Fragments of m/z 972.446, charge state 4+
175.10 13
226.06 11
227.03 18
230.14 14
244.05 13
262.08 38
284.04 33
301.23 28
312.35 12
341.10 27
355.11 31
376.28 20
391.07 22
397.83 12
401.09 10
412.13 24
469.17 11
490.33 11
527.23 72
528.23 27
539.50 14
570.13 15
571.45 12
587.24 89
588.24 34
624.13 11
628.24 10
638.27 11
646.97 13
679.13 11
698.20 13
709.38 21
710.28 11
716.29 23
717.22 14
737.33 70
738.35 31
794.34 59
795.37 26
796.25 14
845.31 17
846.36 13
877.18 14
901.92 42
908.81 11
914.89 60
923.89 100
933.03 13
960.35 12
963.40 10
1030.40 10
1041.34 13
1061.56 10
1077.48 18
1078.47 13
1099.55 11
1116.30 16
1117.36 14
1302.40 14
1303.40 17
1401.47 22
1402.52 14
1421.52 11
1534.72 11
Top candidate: (+229.16)-APEPLGPADQSELGPEQLEAEVGESS(+79.97)DEEPVESR
Posterior probability: 55%
Competing matches: (+229.16)-APEPLGPADQSELGPEQLEAEVGES(+79.97)SDEEPVESR (confidence 40%)
The fragments leave the site open.
From protein: Caveolae-associated protein 3 (CAVIN3, Q969G5) | Species: Homo sapiens | Neutral mass: 3885.755 Da
Explained peaks (top candidate): 175.10 y_1; 244.05 y_2-H2O; 262.08 y_2; 301.23 b_1; 391.07 y_3; 397.83 b_6++; 490.33 y_4; 527.23 b_3; 528.23 b_3 M+1; 587.24 y_5; 588.24 y_5 M+1; 698.20 y_6-H2O; 709.38 a_5; 716.29 y_6; 737.33 b_5; 738.35 b_5 M+1; 794.34 b_6; 795.37 b_6 M+1; 845.31 y_7; 914.89 y_16++; 960.35 y_8; 1077.48 b_9; 1078.47 b_9 M+1; 1099.55 y_20-H3PO4++; 1302.40 y_12-H3PO4; 1401.47 y_13-H3PO4; 1402.52 y_13-H3PO4 M+1; 1421.52 b_12; 1534.72 b_13

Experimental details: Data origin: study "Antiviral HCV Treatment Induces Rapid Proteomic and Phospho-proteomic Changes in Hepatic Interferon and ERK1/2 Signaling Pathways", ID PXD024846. This one is from Homo sapiens. Conditions of this sample: material: liver biopsy; clinical group: chronic hepatitis C virus infection; treatment: before and after direct-acting antiviral therapy mixed in TMT plex. Instrument: Orbitrap Fusion. Low-resolution MS/MS; allow 0.5 m/z on fragment masses.